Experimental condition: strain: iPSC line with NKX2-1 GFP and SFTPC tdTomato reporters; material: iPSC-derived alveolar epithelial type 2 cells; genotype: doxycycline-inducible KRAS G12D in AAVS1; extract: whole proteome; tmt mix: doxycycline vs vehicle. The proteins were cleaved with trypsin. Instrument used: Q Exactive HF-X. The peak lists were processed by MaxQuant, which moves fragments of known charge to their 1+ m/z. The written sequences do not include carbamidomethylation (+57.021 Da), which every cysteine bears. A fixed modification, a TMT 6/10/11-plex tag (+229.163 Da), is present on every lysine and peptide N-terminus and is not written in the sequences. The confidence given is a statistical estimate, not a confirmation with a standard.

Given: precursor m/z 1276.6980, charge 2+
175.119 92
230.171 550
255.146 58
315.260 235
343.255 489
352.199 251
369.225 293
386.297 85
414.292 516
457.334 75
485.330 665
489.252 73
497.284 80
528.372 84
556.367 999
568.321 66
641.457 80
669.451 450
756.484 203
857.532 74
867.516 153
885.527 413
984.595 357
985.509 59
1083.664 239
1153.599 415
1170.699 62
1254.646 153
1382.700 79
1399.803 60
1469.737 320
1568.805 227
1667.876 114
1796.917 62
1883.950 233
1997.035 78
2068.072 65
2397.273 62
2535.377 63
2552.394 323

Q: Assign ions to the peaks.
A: 175.119 is y1 | 230.171 is whole tag | 255.146 is y2-NH3 | 315.260 is a1 | 343.255 is b1 | 352.199 is y3-NH3 | 369.225 is y3 | 386.297 is a2 | 414.292 is b2 | 457.334 is a3 | 485.330 is b3 | 497.284 is y5 | 528.372 is a4 | 556.367 is b4 | 568.321 is y6 | 641.457 is a5 | 669.451 is b5 | 756.484 is b6 | 857.532 is a7 | 867.516 is b7-H2O | 885.527 is b7 | 984.595 is b8 | 985.509 is y10 | 1083.664 is b9 | 1153.599 is y12 | 1170.699 is b10 | 1254.646 is y13 | 1382.700 is y14 | 1399.803 is b12 | 1469.737 is y15 | 1568.805 is y16 | 1667.876 is y17 | 1796.917 is y18 | 1883.950 is y19 | 1997.035 is y20 | 2068.072 is y21 | 2552.394 is precursor

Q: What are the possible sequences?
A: LAAAISEVVSQTPASTTQAGAPPR 99%

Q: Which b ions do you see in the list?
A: b1, b2, b3, b4, b5, b6, b7, b8, b9, b10 and b12.

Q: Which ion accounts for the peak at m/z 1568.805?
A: For m/z 1568.805, the assignment is y16: the last 16 residues (VSQTPASTTQAGAPPR), charge 1+.

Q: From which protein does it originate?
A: Calpastatin (CAST, P20810), residues 535 to 558.

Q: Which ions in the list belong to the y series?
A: y1, y3, y5, y6, y10, y12, y13, y14, y15, y16, y17, y18, y19, y20 and y21.